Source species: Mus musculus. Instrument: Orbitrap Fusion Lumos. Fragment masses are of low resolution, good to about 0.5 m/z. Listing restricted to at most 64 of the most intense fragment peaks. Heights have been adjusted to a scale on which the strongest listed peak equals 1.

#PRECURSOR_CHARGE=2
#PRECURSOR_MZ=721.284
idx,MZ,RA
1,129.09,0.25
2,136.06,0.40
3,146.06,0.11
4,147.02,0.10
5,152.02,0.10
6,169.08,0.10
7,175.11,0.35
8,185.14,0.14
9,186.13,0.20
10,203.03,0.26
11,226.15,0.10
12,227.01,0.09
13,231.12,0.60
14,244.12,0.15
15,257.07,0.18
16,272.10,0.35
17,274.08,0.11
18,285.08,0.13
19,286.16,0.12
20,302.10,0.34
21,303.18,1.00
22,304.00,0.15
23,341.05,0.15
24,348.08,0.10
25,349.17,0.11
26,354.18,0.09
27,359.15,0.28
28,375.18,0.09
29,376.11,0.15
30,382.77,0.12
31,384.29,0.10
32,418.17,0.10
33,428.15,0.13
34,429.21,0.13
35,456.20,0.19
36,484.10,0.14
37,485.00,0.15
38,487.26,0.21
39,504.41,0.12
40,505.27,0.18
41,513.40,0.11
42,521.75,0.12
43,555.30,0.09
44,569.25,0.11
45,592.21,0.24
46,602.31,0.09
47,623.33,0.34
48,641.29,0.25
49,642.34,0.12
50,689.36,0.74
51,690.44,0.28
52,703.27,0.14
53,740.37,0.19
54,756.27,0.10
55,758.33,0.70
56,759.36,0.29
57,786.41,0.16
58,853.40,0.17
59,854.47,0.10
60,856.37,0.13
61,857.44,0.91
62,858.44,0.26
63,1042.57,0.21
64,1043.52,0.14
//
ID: DDAGQVS(+79.97)PSSDQR
Probability: 99%
Could also be: n/a
Backbone bonds with an ion: 10 of 12
From protein: Synemin (Synm, Q70IV5)
Species: Mus musculus
Stretches of unproven order: Q5-V6
Assignments:
ion	m/z
y1	175.11
a2	203.03
b2	231.12
a3	274.08
b3	302.10
y2	303.18
b4-18	341.05
b4	359.15
y3	418.17
b5 or y4-18	487.26
y4	505.27
b6-17	569.25
y5	592.21
y6	689.36
y6 13C	690.44
y7-98	758.33
y7-98 13C	759.36
y7	856.37
y8-98	857.44
y8-98 13C	858.44
y10-98	1042.57
y10-98 13C	1043.52